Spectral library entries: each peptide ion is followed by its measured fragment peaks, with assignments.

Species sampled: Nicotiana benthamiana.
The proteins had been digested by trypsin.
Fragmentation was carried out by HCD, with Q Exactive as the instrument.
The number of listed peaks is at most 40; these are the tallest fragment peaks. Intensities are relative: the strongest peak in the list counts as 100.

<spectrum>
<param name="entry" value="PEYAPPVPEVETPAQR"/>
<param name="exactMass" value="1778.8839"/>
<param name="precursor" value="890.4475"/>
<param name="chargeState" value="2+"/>
<mz>175.119 199.107 227.102 294.180 298.141 390.166 397.186 433.207 461.202 471.266 485.281 513.766 525.241 530.255 558.256 572.313 586.327 660.351 689.366 701.353 726.376 754.378 763.866 776.404 800.428 807.370 807.886 850.890 916.436 916.913 944.929 980.441 1026.520 1125.595 1217.613 1222.640 1275.680 1319.692 1390.727 1553.790</mz>
<rel_int>5 8 23 12 2 27 6 7 21 4 9 5 3 2 8 7 4 100 3 3 4 9 3 7 3 2 2 6 2 3 10 8 53 3 3 26 2 86 6 5</rel_int>
<label>"y1" "a2" "b2" "int. PPV" "" "b3" "" "a4" "b4" "y4" "" "y9++" "" "" "b5" "y5" "" "y12++" "" "y6" "a7" "b7" "" "" "y7" "" "" "" "" "" "" "" "y9" "y10" "" "y11" "" "y12" "y13" "y14"</label>
</spectrum>
Probability: 99%

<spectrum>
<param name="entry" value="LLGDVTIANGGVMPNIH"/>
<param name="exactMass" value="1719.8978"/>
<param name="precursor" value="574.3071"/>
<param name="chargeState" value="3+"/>
<mz>156.077 172.071 175.119 185.164 187.144 199.180 200.139 212.102 213.159 215.138 227.175 269.160 286.139 325.186 343.142 355.160 364.026 373.170 383.203 399.224 428.230 456.226 468.243 480.256 486.254 581.329 599.343 611.294 647.863 690.319 694.416 710.362 712.405 767.386 803.410 824.405 934.443 938.454 992.465 1009.484</mz>
<rel_int>33 9 11 10 8 42 7 26 10 14 15 19 10 26 11 13 11 7 7 7 11 11 13 100 7 16 11 45 9 10 8 9 7 12 7 15 11 7 7 8</rel_int>
<label>"y1" "int. NG" "" "" "int. TI-CO" "a2" "" "int. PN" "" "int. TI" "b2" "y2" "int. LGD" "int. PNI" "int. MPN" "" "" "int. GDVT" "y3" "b4" "" "int. MPNI" "" "y4" "" "b6-H2O" "b6" "y5" "" "" "b7-H2O" "y6" "" "y7" "" "y8" "" "y9" "y10-NH3" "y10"</label>
</spectrum>
Probability: 99%

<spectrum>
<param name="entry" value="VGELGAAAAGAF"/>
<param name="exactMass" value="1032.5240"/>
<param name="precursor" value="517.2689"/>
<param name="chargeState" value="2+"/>
<mz>155.081 157.097 165.048 166.086 175.119 187.107 200.102 203.117 215.102 237.122 251.120 271.139 286.139 300.154 315.176 325.063 335.182 336.137 342.176 343.074 414.246 428.210 482.259 491.281 525.272 527.281 542.303 553.297 586.330 598.318 624.329 655.391 669.355 730.352 779.400 797.414 801.389 845.365 899.453 1055.543</mz>
<rel_int>7 9 7 100 13 55 18 17 13 19 17 15 10 7 10 27 7 8 9 7 17 7 9 11 8 7 19 11 14 11 8 9 21 11 7 10 11 7 23 17</rel_int>
<label>"" "b2" "" "y1" "" "" "int. GAA" "" "" "y2" "" "int. GAAA" "b3" "int. GEL" "" "" "" "" "" "" "" "" "" "" "" "b6" "" "" "" "b7" "" "" "b8" "" "b10-H2O" "b10" "" "" "" ""</label>
</spectrum>
Probability: 99%